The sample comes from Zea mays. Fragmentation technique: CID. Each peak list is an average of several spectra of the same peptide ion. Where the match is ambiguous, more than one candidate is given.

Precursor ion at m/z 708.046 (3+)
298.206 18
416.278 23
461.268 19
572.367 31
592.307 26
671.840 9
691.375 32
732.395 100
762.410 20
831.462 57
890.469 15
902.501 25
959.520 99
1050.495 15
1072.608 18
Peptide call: ALLYMVAQC(cam)LGAVC(cam)GVGLVK
Estimated confidence: secure, 99%
Mods: carbamidomethylation on C9 and carbamidomethylation on C14
Molecular formula: C94H160N24O25S3
Monoisotopic mass: 2121.1149 Da
Intensity explained: 98%
Bonds covered: 13 of 19
From protein: Aquaporin PIP2-2 (PIP2-2, Q9ATM8)
Position in protein: 132-151
Stretches of unproven order: A1-L3, G15-V16, G17-K20
Assigned peaks: b3 (298.206), y4 (416.278), b4 (461.268), y6 (572.367), b5 (592.307), b6 (691.375), y7 (732.395), b7 (762.410), y8 (831.462), b8 (890.469), y9 (902.501), y10 (959.520), b9 (1050.495), y11 (1072.608)